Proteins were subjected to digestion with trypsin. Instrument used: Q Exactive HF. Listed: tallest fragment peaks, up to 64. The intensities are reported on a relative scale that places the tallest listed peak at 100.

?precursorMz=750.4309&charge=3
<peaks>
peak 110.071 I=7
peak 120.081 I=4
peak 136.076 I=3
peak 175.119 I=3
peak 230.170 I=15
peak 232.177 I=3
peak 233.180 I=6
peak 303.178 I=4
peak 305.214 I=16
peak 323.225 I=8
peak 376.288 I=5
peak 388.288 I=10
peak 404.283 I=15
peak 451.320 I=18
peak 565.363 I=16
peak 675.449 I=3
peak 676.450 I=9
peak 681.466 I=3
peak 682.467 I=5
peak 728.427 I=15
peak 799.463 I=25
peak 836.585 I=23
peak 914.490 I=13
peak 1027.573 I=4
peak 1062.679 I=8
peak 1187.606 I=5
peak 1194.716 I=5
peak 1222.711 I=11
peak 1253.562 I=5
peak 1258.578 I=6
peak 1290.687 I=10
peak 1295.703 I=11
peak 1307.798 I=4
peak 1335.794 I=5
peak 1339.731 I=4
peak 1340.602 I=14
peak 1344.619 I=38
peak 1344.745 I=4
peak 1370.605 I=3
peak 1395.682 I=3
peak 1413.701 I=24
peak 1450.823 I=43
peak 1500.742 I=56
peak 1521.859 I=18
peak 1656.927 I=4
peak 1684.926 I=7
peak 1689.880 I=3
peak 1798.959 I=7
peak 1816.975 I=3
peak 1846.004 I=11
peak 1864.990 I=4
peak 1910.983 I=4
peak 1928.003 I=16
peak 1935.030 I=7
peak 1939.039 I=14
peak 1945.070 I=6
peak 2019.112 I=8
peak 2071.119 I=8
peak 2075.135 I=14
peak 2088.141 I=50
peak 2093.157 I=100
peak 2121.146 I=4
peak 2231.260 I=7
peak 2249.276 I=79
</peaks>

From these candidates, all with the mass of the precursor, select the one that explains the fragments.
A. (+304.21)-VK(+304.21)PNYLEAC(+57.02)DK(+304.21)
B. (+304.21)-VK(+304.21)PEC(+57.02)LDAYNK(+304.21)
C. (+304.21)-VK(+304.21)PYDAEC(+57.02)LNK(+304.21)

It's B: (+304.21)-VK(+304.21)PEC(+57.02)LDAYNK(+304.21). Matched b and y ions per candidate: 6 for A, 18 for B and 8 for C.

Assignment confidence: 99%
Marked peaks: imm. Y = 136.076, cleaved tag = 305.214, a1 = 376.288, b1 = 404.283, y1 = 451.320, y2 = 565.363, y3 = 728.427, y4 = 799.463, b2 = 836.585, y5 = 914.490, y6 = 1027.573, b4 = 1062.679, y7 = 1187.606, a5 = 1194.716, b5 = 1222.711, a6 = 1307.798, b6 = 1335.794, y9-H2O = 1395.682, y9 = 1413.701, b7 = 1450.823, b8 = 1521.859, a9 = 1656.927, b9 = 1684.926, b10 = 1798.959, y10 = 1846.004, prec = 2249.276